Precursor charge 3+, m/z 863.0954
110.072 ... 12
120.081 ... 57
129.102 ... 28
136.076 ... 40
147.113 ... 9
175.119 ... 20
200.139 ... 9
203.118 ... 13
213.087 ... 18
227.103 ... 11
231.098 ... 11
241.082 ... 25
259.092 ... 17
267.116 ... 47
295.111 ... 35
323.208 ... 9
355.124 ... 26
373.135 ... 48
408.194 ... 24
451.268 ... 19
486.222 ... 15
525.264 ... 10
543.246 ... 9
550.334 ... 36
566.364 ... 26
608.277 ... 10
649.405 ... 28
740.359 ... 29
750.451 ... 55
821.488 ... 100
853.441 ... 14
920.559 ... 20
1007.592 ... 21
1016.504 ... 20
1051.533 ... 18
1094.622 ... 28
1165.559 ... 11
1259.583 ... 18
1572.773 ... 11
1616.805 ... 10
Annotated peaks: 120.08 -> F immonium, 136.08 -> Y immonium, 175.12 -> y1, 213.09 -> int PD, 231.10 -> a2, 241.08 -> b2-H2O, 259.09 -> b2, 355.12 -> b3-H2O, 373.14 -> b3, 451.27 -> y3, 486.22 -> b4, 543.25 -> b5, 550.33 -> y4, 649.41 -> y5, 750.45 -> y6, 821.49 -> y7, 920.56 -> y8, 1007.59 -> y9, 1051.53 -> y19²⁺, 1094.62 -> y10
Peptide candidates:
* (+42.01)-SENLGQGDKPDYFSSVATVVYLR 0.99
Modified residues: acetylation on the N-terminus
Calculated mass: 2586.2602 Da
Matched intensity: 63%
Source protein: Replication protein A 70 kDa DNA-binding subunit (RPA1, P27694)
Residues: 450-472
Organism: Homo sapiens

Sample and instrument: In terms of species, the sample is from Homo sapiens. Sample conditions: tag: FLAG. The protease here was trypsin. Fragmented by HCD.